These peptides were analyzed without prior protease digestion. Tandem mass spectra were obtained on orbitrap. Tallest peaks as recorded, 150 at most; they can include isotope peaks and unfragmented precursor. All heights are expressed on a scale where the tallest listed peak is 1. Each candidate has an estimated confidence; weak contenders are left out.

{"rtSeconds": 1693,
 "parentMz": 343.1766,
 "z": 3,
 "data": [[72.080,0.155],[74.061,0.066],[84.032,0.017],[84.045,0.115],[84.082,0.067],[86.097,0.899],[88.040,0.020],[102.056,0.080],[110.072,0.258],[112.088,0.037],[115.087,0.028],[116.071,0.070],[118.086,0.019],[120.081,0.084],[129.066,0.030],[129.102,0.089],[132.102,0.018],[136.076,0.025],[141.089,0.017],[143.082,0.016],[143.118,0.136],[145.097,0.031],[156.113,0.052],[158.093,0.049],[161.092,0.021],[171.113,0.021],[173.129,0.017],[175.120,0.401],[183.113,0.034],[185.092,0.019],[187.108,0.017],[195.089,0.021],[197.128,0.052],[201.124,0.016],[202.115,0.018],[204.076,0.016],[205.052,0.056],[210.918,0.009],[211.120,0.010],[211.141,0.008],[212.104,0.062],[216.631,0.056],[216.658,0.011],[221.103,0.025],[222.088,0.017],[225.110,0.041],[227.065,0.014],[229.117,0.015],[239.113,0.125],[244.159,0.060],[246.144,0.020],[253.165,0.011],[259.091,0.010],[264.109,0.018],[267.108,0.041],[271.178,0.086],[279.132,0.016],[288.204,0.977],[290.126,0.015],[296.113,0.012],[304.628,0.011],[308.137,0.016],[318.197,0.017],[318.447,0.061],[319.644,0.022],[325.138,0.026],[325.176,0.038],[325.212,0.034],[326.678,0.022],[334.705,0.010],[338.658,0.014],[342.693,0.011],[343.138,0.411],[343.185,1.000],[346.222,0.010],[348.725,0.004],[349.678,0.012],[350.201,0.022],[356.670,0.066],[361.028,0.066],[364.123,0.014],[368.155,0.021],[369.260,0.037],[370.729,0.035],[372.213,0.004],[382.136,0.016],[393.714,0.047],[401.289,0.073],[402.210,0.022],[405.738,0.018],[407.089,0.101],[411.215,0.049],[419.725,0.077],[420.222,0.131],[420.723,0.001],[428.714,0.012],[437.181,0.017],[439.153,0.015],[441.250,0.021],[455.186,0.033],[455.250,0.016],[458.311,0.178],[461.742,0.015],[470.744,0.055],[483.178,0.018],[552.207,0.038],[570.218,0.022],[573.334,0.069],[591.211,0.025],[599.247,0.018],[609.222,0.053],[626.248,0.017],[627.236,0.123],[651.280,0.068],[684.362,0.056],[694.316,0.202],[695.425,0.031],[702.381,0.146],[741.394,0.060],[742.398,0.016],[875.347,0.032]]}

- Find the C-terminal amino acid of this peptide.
  R (arginine).

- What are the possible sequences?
  STHEDGILR, 0.99

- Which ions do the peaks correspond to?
  288.204 = y2, 86.097 = immonium L/I, 175.120 = y1, 110.072 = immonium H, 458.311 = y4, 702.381 = y6, 143.118 = int. GI-CO, 420.222 = y7^2, 239.113 = int. TH, 627.236 = b6, 84.045 = immonium E-H2O, 271.178 = y2-NH3, 102.056 = immonium E, 401.289 = y3, 573.334 = y5, 74.061 = immonium T, 684.362 = y6-H2O, 470.744 = y8^2, 609.222 = b6-H2O, 411.215 = y7-H2O^2, 158.093 = y1-NH3, 267.108 = int. HE, 552.207 = b5-H2O, 112.088 = immonium R-NH3, 455.186 = b4, 221.103 = int. TH-H2O, 570.218 = b5, 171.113 = int. GI, 161.092 = a2, 368.155 = int. THE, 88.040 = immonium D, 599.247 = a6, 437.181 = b4-H2O, 308.137 = b3-H2O, 382.136 = int. HED, 461.742 = y8-H2O^2, 364.123 = int. HED-H2O, 211.120 = int. TH-CO, 420.723 = y7^2 13C

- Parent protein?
  Tight junction protein 1 (TJP1, Q07157), residues 411 to 419.